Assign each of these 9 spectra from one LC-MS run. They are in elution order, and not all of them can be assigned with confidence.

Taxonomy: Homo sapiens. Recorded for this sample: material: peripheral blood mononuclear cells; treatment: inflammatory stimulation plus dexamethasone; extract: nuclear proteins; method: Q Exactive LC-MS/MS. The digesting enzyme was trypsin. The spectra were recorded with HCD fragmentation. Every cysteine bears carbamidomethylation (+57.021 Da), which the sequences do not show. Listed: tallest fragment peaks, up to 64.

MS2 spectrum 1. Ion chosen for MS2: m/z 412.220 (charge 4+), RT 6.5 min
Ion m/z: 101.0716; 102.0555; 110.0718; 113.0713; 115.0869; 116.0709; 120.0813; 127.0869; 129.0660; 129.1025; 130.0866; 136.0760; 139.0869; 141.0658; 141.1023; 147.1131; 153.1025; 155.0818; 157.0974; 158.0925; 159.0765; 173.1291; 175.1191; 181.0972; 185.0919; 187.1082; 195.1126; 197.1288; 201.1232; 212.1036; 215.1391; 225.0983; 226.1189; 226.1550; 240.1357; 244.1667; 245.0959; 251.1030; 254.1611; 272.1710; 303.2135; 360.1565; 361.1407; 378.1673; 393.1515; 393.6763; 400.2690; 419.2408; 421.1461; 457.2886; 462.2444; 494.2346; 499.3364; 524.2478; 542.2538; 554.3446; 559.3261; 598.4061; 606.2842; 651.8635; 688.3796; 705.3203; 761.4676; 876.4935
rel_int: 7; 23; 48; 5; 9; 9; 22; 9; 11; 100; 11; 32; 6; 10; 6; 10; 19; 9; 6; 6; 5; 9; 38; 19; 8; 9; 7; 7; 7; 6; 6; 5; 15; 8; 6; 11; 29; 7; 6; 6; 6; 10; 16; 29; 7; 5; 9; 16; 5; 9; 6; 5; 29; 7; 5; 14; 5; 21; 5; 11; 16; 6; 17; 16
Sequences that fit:
- VPM(+15.99)PSNKDYVVRPK - 90%
Molecular formula: C73H120N20O21S | Matched intensity: 37% | From protein: Protein IWS1 homolog (IWS1, Q96ST2) | Neutral mass: 1644.851 Da
Marked peaks:
mz,ion
129.1025,y1-H2O
130.0866,y1-NH3
136.0760,immonium Y
147.1131,y1
197.1288,b2
226.1550,y2-H2O
244.1667,y2
378.1673,DYV internal
400.2690,y3
499.3364,y4
598.4061,y5
651.8635,y11²⁺
705.3203,PSNKDY internal
761.4676,y6
876.4935,y7

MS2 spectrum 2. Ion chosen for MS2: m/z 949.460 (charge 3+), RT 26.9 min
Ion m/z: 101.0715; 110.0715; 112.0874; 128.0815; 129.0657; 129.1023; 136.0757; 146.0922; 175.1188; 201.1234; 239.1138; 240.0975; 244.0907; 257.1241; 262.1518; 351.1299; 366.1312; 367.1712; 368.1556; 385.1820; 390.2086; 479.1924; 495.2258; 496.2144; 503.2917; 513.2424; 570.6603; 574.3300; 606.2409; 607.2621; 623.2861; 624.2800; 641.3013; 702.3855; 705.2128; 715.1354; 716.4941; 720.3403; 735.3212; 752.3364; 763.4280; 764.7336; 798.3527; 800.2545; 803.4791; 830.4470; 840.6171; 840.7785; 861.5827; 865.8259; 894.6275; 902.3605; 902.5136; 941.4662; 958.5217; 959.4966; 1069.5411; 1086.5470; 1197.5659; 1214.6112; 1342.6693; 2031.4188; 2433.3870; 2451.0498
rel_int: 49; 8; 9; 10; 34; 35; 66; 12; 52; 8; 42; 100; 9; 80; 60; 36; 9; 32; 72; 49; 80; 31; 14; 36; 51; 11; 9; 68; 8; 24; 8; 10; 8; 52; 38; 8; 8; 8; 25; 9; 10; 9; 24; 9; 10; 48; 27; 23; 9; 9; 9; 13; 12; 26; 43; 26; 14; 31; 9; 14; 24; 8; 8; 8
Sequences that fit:
- LSYDQQQQQQQQQQQQQQALQSR at M+1 - 90%
Molecular formula: C115H185N41O44 | Matched intensity: 53% | From protein: Retinoic acid-induced protein 1 (RAI1, Q7Z5J4) | Neutral mass: 2845.358 Da (M+1 peak)
Marked peaks:
mz,ion
101.0715,immonium Q
112.0874,immonium R-NH3
136.0757,immonium Y
175.1188,y1
201.1234,b2
244.0907,DQ internal
257.1241,QQ internal
262.1518,y2
366.1312,SYD internal
385.1820,QQQ internal
390.2086,y3
503.2917,y4
513.2424,QQQQ internal
574.3300,y5
607.2621,b5
702.3855,y6
735.3212,b6
830.4470,y7
941.4662,y8-NH3
958.5217,y8
1069.5411,y9-NH3
1086.5470,y9
1214.6112,y10
1342.6693,y11

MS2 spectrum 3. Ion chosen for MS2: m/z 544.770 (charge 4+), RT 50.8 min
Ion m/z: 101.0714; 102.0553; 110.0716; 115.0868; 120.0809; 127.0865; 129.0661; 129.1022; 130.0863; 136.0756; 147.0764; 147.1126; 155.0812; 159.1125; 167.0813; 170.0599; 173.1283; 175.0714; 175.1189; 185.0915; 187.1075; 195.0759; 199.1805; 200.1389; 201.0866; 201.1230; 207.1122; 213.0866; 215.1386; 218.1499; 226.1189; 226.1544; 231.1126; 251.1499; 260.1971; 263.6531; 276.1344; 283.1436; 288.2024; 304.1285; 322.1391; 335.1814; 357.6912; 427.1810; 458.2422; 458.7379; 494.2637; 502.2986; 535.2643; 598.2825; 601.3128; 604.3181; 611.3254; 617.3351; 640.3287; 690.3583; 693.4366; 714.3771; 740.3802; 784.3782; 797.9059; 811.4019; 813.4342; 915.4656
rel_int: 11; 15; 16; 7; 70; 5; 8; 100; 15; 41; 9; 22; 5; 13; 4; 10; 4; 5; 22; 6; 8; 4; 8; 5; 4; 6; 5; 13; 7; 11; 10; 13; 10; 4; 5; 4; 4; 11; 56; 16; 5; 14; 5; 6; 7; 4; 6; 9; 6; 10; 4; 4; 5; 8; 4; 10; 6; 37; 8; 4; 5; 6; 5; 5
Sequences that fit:
- SSFYPDGGDQETAKTGKFLK - 90%
Molecular formula: C97H146N24O33 | Matched intensity: 42% | From protein: Bcl-2-associated transcription factor 1 (BCLAF1, Q9NYF8) | Neutral mass: 2175.051 Da
Marked peaks:
mz,ion
101.0714,immonium Q
102.0553,immonium E
120.0809,immonium F
129.1022,y1-H2O
130.0863,y1-NH3
136.0756,immonium Y
147.0764,a2
147.1126,y1
175.0714,b2
260.1971,y2
304.1285,b3-H2O
322.1391,b3
693.4366,y6
797.9059,y15²⁺

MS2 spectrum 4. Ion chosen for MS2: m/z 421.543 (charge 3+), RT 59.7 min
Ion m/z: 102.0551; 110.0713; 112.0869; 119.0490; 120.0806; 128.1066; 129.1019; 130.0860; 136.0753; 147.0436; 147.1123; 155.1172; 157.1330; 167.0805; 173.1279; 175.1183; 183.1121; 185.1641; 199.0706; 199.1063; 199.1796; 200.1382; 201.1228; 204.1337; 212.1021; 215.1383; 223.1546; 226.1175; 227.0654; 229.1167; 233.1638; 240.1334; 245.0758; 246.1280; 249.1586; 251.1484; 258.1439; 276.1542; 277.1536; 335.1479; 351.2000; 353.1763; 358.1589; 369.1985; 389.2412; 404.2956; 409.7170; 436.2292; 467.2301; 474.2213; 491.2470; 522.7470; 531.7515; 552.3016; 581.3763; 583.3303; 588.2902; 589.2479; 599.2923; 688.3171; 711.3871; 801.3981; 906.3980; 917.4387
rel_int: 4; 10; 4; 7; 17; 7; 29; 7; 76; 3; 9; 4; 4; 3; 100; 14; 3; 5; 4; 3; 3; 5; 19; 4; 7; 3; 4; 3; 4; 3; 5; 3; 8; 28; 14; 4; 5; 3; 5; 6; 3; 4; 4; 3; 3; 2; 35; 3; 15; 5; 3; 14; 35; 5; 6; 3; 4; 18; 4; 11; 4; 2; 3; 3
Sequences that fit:
- SLEDLVDRCR - 99%
Molecular formula: C50H87N17O19S | Matched intensity: 54% | From protein: Nesprin-3 (SYNE3, Q6ZMZ3) | Neutral mass: 1261.607 Da
Marked peaks:
mz,ion
102.0551,immonium E
112.0869,immonium R-NH3
173.1279,a2
175.1183,y1
183.1121,b2-H2O
201.1228,b2
227.0654,ED-H2O internal
229.1167,DL internal
245.0758,ED internal
246.1280,y3²⁺
335.1479,y2
353.1763,y5²⁺
358.1589,LED internal
409.7170,y6²⁺
467.2301,y7²⁺
474.2213,y3-NH3
491.2470,y3
522.7470,y8-H2O²⁺
531.7515,y8²⁺
588.2902,y9²⁺
589.2479,y4-NH3
688.3171,y5-NH3
801.3981,y6-NH3

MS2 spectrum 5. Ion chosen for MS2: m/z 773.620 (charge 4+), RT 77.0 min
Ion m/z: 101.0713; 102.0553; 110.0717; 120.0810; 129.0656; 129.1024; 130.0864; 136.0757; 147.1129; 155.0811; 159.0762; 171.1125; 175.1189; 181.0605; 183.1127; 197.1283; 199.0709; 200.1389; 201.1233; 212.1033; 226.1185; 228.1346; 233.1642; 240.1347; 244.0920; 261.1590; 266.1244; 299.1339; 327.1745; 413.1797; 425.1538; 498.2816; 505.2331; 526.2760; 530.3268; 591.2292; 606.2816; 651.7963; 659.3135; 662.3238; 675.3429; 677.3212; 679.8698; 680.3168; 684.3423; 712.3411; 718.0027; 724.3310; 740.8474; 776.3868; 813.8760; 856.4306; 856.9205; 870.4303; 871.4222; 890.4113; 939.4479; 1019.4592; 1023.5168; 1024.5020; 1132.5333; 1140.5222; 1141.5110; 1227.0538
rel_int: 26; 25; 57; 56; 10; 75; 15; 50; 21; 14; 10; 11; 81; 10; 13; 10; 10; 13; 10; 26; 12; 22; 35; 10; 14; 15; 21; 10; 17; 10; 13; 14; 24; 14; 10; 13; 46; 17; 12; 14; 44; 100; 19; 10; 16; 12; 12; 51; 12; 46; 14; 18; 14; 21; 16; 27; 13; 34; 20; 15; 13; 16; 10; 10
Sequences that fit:
- IFAGHLADVNCTRFHPNSNYVATGSADR at M+1 - 50%
- IFAGHLADVNCTRFHPN(+0.98)SNYVATGSADR - 20%
- IFAGHLADVNCTRFHPNSN(+0.98)YVATGSADR - 15%
From protein: Transcription initiation factor TFIID subunit 5 (TAF5, Q15542) | Neutral mass: 3090.451 Da (M+1 peak)
Marked peaks for the leading candidate:
mz,ion
101.0713,AG-CO internal
110.0717,immonium H
120.0810,immonium F
129.0656,AG internal
136.0757,immonium Y
159.0762,TG internal
171.1125,VA internal
175.1189,y1
212.1033,PN internal
233.1642,a2
261.1590,b2
266.1244,AGH internal
299.1339,PNS internal
413.1797,PNSN internal
498.2816,a5
505.2331,y5
526.2760,b5
606.2816,y6
659.3135,y7-H2O
677.3212,y7
718.0027,b19³⁺
776.3868,y8
870.4303,b15²⁺
939.4479,y9
1140.5222,y11
Probable co-eluting peptide: DGENLENNMENLR/2 at m/z 774.34, with y5 662.3238, y7 890.4113, y8 1019.4592, y9 1132.5333

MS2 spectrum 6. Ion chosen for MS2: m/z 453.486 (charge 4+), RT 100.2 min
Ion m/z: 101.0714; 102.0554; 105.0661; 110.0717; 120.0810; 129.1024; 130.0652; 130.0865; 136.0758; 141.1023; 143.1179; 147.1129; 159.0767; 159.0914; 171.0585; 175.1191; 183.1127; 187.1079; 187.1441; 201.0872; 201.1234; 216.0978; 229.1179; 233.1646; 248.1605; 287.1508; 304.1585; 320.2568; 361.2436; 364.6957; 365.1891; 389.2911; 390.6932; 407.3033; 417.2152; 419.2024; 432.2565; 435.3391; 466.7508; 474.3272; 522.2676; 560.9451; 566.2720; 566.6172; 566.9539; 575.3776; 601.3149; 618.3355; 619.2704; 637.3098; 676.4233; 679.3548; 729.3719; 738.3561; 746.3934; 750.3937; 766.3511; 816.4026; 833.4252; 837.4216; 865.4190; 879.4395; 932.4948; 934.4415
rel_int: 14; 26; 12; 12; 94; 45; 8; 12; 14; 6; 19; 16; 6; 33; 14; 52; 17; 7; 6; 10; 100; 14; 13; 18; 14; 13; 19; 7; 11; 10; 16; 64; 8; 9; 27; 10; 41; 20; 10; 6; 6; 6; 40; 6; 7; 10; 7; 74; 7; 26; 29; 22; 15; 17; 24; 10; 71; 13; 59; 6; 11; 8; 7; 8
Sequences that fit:
- LFRFDAEVSQWKER - 99%
Molecular formula: C83H123N23O23 | Matched intensity: 60% | Neutral mass: 1809.915 Da
Marked peaks:
mz,ion
101.0714,immonium Q
102.0554,immonium E
120.0810,immonium F
159.0914,immonium W
175.1191,y1
187.1079,VS internal
201.0872,AE internal
201.1234,EV-CO internal
216.0978,SQ internal
229.1179,EV internal
233.1646,a2
304.1585,y2
364.6957,y5-H2O²⁺
365.1891,y5-NH3²⁺
417.2152,y6²⁺
419.2024,RFD internal
432.2565,y3
466.7508,y7²⁺
522.2676,y8-H2O²⁺
566.2720,FRFD internal
566.6172,y13³⁺
566.9539,y13³⁺+i
601.3149,y4-NH3
618.3355,y4
679.3548,b5
729.3719,y5-NH3
746.3934,y5
750.3937,b6
816.4026,y6-NH3
833.4252,y6
879.4395,b7
932.4948,y7

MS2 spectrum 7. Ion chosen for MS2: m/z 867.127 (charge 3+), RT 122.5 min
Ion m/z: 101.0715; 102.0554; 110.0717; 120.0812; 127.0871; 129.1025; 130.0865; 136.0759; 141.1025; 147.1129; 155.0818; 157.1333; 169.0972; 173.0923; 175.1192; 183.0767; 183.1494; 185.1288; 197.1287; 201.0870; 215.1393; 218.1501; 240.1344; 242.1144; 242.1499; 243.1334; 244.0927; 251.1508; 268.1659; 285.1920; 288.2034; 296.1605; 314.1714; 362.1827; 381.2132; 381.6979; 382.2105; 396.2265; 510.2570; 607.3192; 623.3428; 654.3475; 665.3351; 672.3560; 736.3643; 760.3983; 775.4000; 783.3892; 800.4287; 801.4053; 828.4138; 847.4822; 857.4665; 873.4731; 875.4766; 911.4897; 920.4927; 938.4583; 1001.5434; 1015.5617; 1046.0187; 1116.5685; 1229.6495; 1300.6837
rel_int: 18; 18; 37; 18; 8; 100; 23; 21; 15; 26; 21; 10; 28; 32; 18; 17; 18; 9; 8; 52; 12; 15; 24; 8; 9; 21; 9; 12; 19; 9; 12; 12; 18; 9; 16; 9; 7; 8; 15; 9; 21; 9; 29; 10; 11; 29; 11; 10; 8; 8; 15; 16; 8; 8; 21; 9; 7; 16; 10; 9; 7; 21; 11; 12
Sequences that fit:
- EALEKTEKQLEAIDQLHLEYAK - 99%
Molecular formula: C115H187N29O39 | Matched intensity: 63% | From protein: Alpha-actinin-4 (ACTN4, O43707) | Neutral mass: 2598.359 Da
Marked peaks:
mz,ion
101.0715,immonium Q
102.0554,a1
110.0717,immonium H
129.1025,y1-H2O
130.0865,y1-NH3
136.0759,immonium Y
147.1129,y1
157.1333,AL-CO internal
173.0923,a2
183.0767,b2-H2O
185.1288,AL internal
201.0870,b2
215.1393,LE-CO internal
218.1501,y2
242.1499,QL internal
243.1334,LE internal
244.0927,DQ internal
251.1508,LH internal
296.1605,b3-H2O
314.1714,b3
381.2132,y3
510.2570,y4
623.3428,y5
654.3475,b6-H2O
672.3560,b6
760.3983,y6
783.3892,b7-H2O
800.4287,y20³⁺
801.4053,b7
911.4897,b8-H2O
920.4927,b16²⁺
1001.5434,y8
1116.5685,y9
1229.6495,y10
1300.6837,y11

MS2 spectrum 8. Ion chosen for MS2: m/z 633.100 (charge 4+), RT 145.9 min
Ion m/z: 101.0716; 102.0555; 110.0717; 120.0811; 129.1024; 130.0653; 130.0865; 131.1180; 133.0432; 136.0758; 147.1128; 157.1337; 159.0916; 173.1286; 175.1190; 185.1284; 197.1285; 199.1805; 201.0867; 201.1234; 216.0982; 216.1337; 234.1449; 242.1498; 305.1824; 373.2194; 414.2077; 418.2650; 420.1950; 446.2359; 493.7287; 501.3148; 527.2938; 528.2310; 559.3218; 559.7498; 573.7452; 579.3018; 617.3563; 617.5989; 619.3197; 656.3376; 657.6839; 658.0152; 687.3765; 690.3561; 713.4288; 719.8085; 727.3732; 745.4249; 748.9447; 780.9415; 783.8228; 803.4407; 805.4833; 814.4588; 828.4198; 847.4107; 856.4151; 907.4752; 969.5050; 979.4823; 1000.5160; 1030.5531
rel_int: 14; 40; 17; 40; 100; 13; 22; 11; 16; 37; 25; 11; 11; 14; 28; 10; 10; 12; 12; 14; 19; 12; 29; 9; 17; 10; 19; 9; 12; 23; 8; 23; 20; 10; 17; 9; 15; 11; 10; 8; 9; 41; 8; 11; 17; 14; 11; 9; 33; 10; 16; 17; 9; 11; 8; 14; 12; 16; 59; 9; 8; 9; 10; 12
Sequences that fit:
- RQELEAELAKVRAEM(+15.99)EVLLASK - 99%
Molecular formula: C108H189N31O36S | Matched intensity: 49% | From protein: Plectin (PLEC, Q15149) | Neutral mass: 2528.371 Da
Marked peaks:
mz,ion
101.0716,immonium Q
102.0555,immonium E
129.1024,y1-H2O
130.0865,y1-NH3
147.1128,y1
201.1234,y4-NH3²⁺
216.1337,y2-H2O
234.1449,y2
305.1824,y3
414.2077,b3
418.2650,y4
420.1950,b7-NH3²⁺
527.2938,b4
656.3376,b5
713.4288,y13-CH4SO²⁺
727.3732,b6
745.4249,y13²⁺
748.9447,y14-CH4SO²⁺
780.9415,y14²⁺
803.4407,b14-H2O²⁺
828.4198,a7
856.4151,b7
969.5050,b8
Probable co-eluting peptide: DRVAHMEFCYQELCQLAAER/4 at m/z 632.29, with y1 175.1190, y4 446.2359, y5 559.3218, b5 579.3018, y6 687.3765, y7 847.4107

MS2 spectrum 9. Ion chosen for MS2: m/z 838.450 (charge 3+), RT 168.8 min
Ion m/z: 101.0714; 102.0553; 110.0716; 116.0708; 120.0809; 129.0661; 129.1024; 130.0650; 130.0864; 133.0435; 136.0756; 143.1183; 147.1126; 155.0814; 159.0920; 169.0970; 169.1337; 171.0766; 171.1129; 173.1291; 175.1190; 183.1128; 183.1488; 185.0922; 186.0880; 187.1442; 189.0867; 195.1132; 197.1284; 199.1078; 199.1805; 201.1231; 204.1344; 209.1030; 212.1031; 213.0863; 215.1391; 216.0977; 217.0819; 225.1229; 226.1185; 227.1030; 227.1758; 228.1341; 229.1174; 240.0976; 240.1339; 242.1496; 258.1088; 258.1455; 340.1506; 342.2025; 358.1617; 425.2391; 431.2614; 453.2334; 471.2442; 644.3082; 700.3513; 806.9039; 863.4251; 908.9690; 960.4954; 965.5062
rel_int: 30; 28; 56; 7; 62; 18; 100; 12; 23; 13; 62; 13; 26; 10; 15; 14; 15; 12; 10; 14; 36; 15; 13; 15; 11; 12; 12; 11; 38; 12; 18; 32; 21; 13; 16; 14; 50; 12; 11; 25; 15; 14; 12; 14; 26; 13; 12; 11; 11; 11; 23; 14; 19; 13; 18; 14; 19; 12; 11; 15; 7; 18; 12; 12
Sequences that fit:
- EIDLLLGQ(+0.98)TDDTRYHVLVNLGK - 85%
Molecular formula: C111H181N29O37 | Matched intensity: 42% | From protein: U5 small nuclear ribonucleoprotein 200 kDa helicase (SNRNP200, O75643) | Neutral mass: 2512.328 Da
Marked peaks:
mz,ion
102.0553,a1
110.0716,immonium H
129.1024,y1-H2O
130.0864,y1-NH3
136.0756,immonium Y
147.1126,y1
204.1344,y2
215.1391,a2
225.1229,b2-H2O
340.1506,b3-H2O
342.2025,IDL internal
358.1617,b3
431.2614,y4
453.2334,b4-H2O
471.2442,b4
908.9690,y16²⁺
965.5062,y17²⁺